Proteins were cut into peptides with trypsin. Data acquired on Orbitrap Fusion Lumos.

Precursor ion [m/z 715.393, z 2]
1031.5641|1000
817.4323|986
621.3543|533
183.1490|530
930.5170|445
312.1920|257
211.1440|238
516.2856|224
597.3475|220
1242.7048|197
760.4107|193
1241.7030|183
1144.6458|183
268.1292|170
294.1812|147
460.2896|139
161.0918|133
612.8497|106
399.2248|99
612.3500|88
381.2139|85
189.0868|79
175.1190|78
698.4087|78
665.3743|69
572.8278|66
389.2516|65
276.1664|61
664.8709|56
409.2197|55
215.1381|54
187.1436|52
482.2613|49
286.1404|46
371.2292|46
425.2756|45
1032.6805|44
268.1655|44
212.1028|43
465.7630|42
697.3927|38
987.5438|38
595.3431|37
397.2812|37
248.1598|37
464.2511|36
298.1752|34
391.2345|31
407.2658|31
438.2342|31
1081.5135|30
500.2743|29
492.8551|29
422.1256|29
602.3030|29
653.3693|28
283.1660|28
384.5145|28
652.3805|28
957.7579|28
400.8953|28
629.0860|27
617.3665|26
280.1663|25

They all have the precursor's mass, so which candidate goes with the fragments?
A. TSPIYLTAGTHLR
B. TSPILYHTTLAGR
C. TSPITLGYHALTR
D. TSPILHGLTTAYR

C = TSPITLGYHALTR. The b and y ions that match come to 11 for A, 11 for B, 21 for C and 12 for D.

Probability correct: 99%
Identified fragments: {"y9": 1031.5641, "y7": 817.4323, "y11++": 621.3543, "internal-PI-CO": 183.1490, "y8": 930.5170, "internal-PIT": 312.1920, "internal-PI": 211.1440, "y9++": 516.2856, "y5": 597.3475, "y11 M+1": 1242.7048, "y6": 760.4107, "y11": 1241.7030, "y10": 1144.6458, "b3-H2O": 268.1292, "internal-PIT-H2O": 294.1812, "y4": 460.2896, "a2": 161.0918, "y11-H2O++ M+1": 612.8497, "b4": 399.2248, "y11-H2O++": 612.3500, "b4-H2O": 381.2139, "b2": 189.0868, "y1": 175.1190, "y12++ M+1": 665.3743, "y10++": 572.8278, "y3": 389.2516, "y2": 276.1664, "y12++": 664.8709, "y7++": 409.2197, "internal-IT": 215.1381, "internal-IT-CO": 187.1436, "b5-H2O": 482.2613, "b3": 286.1404, "a4": 371.2292, "internal-PITL": 425.2756, "y8++": 465.7630, "b6-H2O": 595.3431, "internal-SPI": 298.1752, "b5": 500.2743, "internal-SPI-H2O": 280.1663}